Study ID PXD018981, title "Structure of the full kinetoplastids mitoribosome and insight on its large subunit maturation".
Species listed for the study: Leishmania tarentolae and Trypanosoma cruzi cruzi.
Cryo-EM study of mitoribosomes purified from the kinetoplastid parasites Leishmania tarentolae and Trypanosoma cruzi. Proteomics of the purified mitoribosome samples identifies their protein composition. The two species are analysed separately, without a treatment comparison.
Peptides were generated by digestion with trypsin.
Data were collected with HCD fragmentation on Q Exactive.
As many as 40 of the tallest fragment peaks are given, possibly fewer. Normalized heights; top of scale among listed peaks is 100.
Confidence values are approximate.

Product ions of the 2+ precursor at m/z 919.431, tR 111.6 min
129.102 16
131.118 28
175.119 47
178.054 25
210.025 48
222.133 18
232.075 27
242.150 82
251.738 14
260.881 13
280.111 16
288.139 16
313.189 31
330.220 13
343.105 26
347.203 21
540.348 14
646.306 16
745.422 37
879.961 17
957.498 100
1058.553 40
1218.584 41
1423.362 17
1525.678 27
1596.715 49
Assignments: 175.119 (y1), 347.203 (y3), 745.422 (y7), 957.498 (y9), 1058.553 (y10), 1218.584 (y11), 1525.678 (y13), 1596.715 (y14), 242.150 (b2), 313.189 (b3), 232.075 (int. AC[Carbamidomethyl])
Top candidate: IQAC[Carbamidomethyl]FC[Carbamidomethyl]TPDGDLITAR
Confidence in the match: firm, 99%
PTMs: carbamidomethylation on C4 and carbamidomethylation on C6; Elemental formula: C77H124N22O26S2; Cleavages seen: 8 of 15; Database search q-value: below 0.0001; Protein: Mitochondrial small ribosomal subunit Rsm22 (LtaPh_2403200, A0A640KIN5); Position in protein: 835-850; Precursor neutral mass: 1836.847 Da; Residues whose order the peaks leave open: I1-Q2, C4-F5, P8-D9, G10-I13, T14-A15